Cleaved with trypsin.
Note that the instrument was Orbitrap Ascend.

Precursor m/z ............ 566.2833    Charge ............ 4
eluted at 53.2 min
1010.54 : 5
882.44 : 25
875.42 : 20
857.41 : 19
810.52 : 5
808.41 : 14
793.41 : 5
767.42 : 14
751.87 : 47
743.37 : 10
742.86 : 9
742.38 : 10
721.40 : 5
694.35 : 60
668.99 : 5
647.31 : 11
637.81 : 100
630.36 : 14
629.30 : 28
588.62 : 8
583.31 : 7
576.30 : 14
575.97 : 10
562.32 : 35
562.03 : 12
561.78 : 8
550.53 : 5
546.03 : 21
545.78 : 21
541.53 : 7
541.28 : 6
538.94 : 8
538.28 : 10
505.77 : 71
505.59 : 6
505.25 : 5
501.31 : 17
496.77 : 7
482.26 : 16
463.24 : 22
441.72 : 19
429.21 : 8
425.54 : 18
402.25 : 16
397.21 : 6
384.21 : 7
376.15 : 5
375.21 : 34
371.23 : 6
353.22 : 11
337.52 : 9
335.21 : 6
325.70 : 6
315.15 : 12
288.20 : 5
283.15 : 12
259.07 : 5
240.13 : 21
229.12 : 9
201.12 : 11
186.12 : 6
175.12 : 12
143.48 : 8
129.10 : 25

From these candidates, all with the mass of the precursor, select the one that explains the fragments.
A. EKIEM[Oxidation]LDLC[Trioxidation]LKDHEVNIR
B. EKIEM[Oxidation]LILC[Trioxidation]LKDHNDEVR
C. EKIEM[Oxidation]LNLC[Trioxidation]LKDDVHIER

Answer: A, EKIEM[Oxidation]LDLC[Trioxidation]LKDHEVNIR. Matched b and y ion counts: 24 for A, 6 for B and 6 for C.

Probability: 90%
What each peak is:
637.81  y10++
505.77  y8++
694.35  y11++
751.87  y12++
562.32  y9++
375.21  y9+++
629.30  b5-H2O
882.44  y7
463.24  y11+++
240.13  b2-H2O
875.42  b7
441.72  y7++
857.41  b7-H2O
425.54  y10+++
501.31  y4
402.25  y3
482.26  b4-H2O
767.42  y6
808.41  y13++
630.36  y5
315.15  b5-H2O++
562.03  parent-NH3++++
175.12  y1
353.22  b3-H2O
647.31  b5
201.12  int. LD-CO
742.38  b6-H2O
743.37  b6-NH3
337.52  y8+++
229.12  int. LD
742.86  y12-H2O++
561.78  parent-H2O++++
429.21  b7-H2O++
384.21  y6++
496.77  y8-H2O++
583.31  b5-CH4SO
371.23  b3
668.99  y16+++
376.15  int. M[Oxidation]LD
288.20  y2
1010.54  y8